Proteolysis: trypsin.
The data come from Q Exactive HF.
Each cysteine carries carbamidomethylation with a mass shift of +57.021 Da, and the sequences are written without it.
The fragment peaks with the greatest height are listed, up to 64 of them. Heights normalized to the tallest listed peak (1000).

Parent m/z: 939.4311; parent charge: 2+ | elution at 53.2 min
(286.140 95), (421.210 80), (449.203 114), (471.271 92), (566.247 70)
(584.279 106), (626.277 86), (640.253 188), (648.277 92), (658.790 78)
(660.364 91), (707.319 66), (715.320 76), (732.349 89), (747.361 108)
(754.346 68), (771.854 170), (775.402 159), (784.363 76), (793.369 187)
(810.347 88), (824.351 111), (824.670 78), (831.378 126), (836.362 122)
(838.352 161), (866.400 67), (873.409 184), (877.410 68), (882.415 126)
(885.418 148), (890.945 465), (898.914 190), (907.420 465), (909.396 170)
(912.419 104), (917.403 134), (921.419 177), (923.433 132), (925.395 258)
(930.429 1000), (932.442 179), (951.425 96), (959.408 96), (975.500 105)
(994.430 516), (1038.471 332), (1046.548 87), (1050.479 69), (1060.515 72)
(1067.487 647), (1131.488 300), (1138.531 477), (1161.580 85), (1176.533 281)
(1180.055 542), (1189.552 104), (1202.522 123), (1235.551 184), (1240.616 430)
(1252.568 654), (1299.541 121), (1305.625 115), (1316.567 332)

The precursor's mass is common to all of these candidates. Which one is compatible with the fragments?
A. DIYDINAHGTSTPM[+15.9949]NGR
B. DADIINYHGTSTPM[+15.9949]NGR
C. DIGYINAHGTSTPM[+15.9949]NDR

Choice C, DIGYINAHGTSTPM[+15.9949]NDR. Matches among the b and y ions: 0 for A, 1 for B and 11 for C.

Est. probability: 99%
Marked peaks: parent-H2O^2 930.429, y12-CH4SO 1252.568, y10-CH4SO 1067.487, y9 994.430, y11-CH4SO 1138.531, y12 1316.567, y10 1131.488, y16-NH3^2 873.409, b9-H2O 923.433, y11 1202.522, y7 836.362, y12-NH3 1299.541, b4 449.203, b7 747.361, y5-CH4SO 584.279, b3 286.140, y5 648.277, a4 421.210, y12^2 658.790, y10^2 566.247